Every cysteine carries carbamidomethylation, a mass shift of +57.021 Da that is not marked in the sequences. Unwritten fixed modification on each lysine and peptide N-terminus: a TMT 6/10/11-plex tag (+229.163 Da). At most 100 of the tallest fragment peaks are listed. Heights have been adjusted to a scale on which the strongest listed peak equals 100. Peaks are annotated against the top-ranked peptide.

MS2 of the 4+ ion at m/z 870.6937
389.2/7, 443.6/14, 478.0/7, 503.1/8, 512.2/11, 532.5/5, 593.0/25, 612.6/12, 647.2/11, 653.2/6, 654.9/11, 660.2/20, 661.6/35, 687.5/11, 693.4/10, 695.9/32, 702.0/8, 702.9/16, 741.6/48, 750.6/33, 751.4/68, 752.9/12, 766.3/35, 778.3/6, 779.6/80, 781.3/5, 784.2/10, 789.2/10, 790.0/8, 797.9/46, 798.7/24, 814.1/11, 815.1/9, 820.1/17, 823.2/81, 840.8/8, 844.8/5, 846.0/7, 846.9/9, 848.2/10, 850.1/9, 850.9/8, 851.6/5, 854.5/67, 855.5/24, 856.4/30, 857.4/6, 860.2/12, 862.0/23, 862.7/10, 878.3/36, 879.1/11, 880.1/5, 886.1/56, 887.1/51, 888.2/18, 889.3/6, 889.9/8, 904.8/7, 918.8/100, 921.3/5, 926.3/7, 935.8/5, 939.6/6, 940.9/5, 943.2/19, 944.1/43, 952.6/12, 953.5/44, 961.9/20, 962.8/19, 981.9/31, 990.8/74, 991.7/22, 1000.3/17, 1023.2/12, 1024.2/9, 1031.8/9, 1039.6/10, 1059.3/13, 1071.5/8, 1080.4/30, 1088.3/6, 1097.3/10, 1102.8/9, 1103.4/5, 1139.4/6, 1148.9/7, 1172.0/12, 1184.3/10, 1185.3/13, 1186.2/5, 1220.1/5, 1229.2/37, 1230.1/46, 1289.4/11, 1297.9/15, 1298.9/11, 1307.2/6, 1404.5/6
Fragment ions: 389.2 y3+; 593.0 b8++; 660.2 y6+; 661.6 b9++; 741.6 b10++; 750.6 y14++; 766.3 y21+++; 779.6 y15++; 797.9 b11++; 820.1 b20+++; 823.2 y16++; 854.5 b12++; 918.8 b13++; 961.9 b14++; 990.8 b15++; 1000.3 y19++; 1080.4 y20++; 1102.8 b28+++; 1148.9 y21++; 1172.0 b19++; 1220.1 b20-H2O++; 1229.2 b20++; 1297.9 b21++
Proposed sequence: RGEIEELQHCLLQSGPPPADHPEAAETLR [99%]
Modified residues: only the fixed ones
Precursor error: -0.3 ppm
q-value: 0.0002
Observed mass: 3478.746 Da

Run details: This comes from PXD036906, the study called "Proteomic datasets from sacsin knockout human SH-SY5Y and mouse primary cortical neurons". Organism: Mus musculus. The protease used was trypsin. The technique used to fragment the peptides was CID. Low-resolution MS/MS; allow 0.5 m/z on fragment masses.